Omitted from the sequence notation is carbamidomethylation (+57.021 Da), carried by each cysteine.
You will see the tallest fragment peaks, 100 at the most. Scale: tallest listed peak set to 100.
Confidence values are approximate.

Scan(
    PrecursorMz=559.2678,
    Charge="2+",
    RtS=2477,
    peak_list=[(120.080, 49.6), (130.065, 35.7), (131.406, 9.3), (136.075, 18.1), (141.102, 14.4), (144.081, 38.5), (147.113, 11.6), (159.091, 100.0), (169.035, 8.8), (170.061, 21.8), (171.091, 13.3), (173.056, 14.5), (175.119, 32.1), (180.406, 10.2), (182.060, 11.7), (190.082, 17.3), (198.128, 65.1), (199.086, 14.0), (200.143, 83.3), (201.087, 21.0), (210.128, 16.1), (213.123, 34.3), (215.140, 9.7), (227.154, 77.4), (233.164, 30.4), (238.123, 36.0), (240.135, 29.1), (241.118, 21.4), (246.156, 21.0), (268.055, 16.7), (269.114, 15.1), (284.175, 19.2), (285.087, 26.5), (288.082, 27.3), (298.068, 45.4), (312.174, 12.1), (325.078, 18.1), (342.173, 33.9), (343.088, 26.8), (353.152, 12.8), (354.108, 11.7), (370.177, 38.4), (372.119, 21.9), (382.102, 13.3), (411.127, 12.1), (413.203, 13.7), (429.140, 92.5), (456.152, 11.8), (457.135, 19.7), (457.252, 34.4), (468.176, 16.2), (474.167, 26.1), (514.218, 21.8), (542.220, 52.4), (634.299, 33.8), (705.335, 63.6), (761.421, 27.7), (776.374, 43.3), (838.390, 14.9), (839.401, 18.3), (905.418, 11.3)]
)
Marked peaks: y6 at 705.335, y7 at 776.374, b2 at 213.123, y5 at 634.299, y1 at 175.119, y2 at 246.156, b4 at 413.203, y8 at 905.418
Best candidate: (+27.99)-LAEAACEVAR - 85%
PTMs: formylation on the N-terminus; Elemental formula: C45H76N14O17S; Error: -2.1 ppm; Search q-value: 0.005; Species: Legionella pneumophila; Residues the ladder does not order: L1-A2, C6-V8

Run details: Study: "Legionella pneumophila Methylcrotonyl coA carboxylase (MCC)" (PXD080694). The study covers Legionella pneumophila subsp. pneumophila and Legionella pneumophila subsp. pneumophila str. Philadelphia 1. Digestion: trypsin. Measurements were performed with Orbitrap Exploris 240 as the instrument.